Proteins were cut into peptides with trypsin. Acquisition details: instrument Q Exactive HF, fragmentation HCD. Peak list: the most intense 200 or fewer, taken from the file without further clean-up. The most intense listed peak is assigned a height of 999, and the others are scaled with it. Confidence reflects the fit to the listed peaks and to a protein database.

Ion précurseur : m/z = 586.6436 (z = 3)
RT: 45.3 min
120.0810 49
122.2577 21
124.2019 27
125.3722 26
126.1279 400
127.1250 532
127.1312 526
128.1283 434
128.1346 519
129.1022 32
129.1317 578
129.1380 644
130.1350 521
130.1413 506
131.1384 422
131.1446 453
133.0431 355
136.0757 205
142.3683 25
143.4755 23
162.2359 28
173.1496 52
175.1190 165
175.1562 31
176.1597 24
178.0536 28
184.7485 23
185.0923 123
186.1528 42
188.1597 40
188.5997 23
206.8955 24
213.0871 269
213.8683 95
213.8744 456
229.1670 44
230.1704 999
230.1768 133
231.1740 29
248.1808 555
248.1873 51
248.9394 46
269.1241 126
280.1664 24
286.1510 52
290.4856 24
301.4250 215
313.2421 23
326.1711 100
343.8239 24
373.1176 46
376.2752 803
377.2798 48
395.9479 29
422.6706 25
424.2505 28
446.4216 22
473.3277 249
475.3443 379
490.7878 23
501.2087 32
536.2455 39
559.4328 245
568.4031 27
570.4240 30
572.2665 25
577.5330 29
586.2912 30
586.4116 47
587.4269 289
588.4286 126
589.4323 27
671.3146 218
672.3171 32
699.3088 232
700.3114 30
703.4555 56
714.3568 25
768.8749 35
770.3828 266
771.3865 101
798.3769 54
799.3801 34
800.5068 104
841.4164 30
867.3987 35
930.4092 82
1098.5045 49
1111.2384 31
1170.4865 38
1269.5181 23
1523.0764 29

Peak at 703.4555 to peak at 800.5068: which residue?
Gap 97.0513: proline (P), residue mass 97.0528.

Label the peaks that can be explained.
376.28 y1 +K[+229.1629]
475.34 y2 +V
703.46 y4 +DL
800.51 y5 +P
286.15 b2 +ER
536.25 b4 +YS
699.31 b5 +Y
798.38 b6 +V
1170.49 b9 +C[+57.0215]PD
269.12 b2-NH3
671.31 a5
770.38 a6
326.17 int(PDL)
373.12 int(C[+57.0215]PD)
133.04 immonium C(cam)
136.08 immonium Y
230.17 tag ion
126.13 reporter
127.13 reporter
127.13 reporter
128.13 reporter
128.13 reporter
129.13 reporter
129.14 reporter
130.14 reporter
130.14 reporter
131.14 reporter
131.14 reporter
231.17 tag ion+i
377.28 y1+i
672.32 a5+i
700.31 b5+i
771.39 a6+i
799.38 b6+i

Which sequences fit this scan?
ERYSYVC[+57.0215]PDLVK[+229.1629] 99%